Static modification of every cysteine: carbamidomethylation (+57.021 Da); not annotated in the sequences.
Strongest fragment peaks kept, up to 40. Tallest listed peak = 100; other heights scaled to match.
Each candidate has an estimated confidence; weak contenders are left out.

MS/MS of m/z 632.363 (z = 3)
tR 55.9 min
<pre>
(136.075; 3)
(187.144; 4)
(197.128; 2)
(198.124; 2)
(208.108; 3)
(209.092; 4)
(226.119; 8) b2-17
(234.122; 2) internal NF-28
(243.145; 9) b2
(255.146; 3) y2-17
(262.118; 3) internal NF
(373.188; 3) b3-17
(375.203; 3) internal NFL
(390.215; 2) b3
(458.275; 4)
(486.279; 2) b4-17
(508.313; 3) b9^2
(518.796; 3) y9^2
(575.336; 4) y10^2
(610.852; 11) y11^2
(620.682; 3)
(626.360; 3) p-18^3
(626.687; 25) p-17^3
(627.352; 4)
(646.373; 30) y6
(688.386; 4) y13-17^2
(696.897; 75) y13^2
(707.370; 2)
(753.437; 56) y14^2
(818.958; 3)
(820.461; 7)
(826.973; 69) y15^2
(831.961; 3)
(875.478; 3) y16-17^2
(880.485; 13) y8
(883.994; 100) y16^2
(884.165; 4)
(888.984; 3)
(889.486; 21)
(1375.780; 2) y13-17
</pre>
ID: KNFLTAAIRPHGIFGPR [99%]
Mods: none | Chemical formula: C88H139N27O20 | Calculated mass: 1894.0690 Da | Intensity explained: 86% | Bond coverage: 9 of 16 | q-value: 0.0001

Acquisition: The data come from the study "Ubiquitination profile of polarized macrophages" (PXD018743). Taxonomy: Mus musculus. The study profiles protein ubiquitination in mouse macrophages polarized by different stimuli. Macrophages treated with PBS (control), LPS (pro-inflammatory) or IL-4 (alternative stimulation) were subjected to ubiquitin-remnant (K-ε-GG) peptide enrichment and label-free LC-MS/MS, one run per condition. Cleaved with trypsin. Fragment spectra were generated by HCD and measured on Q Exactive.